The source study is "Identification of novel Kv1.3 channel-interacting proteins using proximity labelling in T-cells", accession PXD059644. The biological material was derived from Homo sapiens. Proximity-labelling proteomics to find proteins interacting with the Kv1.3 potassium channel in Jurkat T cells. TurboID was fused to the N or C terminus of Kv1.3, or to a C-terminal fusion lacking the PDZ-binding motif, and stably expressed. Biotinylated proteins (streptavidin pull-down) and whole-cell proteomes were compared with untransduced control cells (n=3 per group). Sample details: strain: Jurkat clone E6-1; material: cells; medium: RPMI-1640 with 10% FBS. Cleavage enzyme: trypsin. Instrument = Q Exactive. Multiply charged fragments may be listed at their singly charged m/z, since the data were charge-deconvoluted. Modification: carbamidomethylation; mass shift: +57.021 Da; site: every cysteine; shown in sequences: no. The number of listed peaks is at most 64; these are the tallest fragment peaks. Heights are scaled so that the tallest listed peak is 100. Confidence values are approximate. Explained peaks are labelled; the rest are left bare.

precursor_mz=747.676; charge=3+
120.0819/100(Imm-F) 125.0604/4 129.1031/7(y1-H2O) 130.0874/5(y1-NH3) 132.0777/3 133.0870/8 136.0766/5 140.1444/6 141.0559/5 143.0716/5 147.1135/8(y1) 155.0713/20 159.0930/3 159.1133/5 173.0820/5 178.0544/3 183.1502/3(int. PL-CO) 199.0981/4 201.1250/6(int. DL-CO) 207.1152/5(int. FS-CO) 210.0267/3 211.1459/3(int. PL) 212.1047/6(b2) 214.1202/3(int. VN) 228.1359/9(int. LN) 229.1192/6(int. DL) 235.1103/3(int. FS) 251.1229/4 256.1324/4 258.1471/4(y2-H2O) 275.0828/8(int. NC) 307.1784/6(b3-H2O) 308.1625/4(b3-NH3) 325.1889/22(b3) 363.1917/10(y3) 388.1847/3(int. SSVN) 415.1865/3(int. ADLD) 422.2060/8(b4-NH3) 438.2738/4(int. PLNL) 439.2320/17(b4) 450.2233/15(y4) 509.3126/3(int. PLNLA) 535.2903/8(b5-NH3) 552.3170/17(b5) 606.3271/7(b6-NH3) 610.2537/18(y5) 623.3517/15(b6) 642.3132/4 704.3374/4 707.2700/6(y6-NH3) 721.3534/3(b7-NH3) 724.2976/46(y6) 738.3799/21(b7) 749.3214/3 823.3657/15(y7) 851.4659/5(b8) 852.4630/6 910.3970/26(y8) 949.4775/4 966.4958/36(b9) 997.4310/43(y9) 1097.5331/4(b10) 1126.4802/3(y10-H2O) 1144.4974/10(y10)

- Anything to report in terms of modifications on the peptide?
  Nope.

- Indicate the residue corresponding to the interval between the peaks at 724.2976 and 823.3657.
  The spacing comes out at 99.0681. That corresponds to valine (V), residue mass 99.0684.

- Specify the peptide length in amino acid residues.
  20 amino acid residues.

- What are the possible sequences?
  NPLNLADLDMFSSVNCSSEK [very high, 99%]

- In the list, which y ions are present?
  y1, y3, y4, y5, y6, y7, y8, y9 and y10.